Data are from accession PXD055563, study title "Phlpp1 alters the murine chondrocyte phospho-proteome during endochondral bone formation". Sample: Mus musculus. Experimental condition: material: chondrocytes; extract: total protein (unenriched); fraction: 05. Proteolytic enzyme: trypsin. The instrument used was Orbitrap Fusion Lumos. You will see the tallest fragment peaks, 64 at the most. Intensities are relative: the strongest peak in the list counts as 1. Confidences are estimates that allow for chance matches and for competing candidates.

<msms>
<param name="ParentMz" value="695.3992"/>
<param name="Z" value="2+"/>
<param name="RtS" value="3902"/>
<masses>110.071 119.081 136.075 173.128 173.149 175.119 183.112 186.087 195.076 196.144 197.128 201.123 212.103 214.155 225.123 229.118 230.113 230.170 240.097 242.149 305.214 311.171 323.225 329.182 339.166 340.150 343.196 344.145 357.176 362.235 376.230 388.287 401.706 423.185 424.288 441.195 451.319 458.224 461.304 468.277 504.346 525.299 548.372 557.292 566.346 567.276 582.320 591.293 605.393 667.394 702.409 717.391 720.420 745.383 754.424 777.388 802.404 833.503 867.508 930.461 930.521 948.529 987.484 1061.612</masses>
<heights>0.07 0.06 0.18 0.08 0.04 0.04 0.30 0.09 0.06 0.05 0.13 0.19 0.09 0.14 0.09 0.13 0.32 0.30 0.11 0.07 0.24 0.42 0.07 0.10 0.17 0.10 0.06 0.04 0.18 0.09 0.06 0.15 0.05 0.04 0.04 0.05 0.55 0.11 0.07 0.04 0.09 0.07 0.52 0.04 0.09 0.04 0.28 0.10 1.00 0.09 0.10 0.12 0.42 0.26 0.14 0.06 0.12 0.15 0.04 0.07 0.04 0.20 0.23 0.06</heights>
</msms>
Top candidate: VTQLDLDGPK[TMTpro] (prob. 99%)
Mods: a TMTpro tag on K10
Chemical formula: C55[13C]7H105N13[15N]2O20
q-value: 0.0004
Species: Mus musculus
Neutral mass: 1388.784 Da
Order not shown by the fragments: V1-T2
Assignments:
- 451.319: y1
- 548.372: y2
- 605.393: y3
- 720.420: y4
- 833.503: y5
- 948.529: y6
- 1061.612: y7
- 201.123: b2
- 329.182: b3
- 557.292: b5
- 702.409: y4-H2O
- 930.521: y6-H2O
- 183.112: b2-H2O
- 311.171: b3-H2O
- 173.128: a2
- 212.103: internal TQ-H2O
- 214.155: internal QL-CO
- 229.118: internal LD
- 230.113: internal TQ
- 242.149: internal QL
- 343.196: internal TQL
- 344.145: internal DLD
- 357.176: internal QLD
- 458.224: internal TQLD
- 305.214: whole tag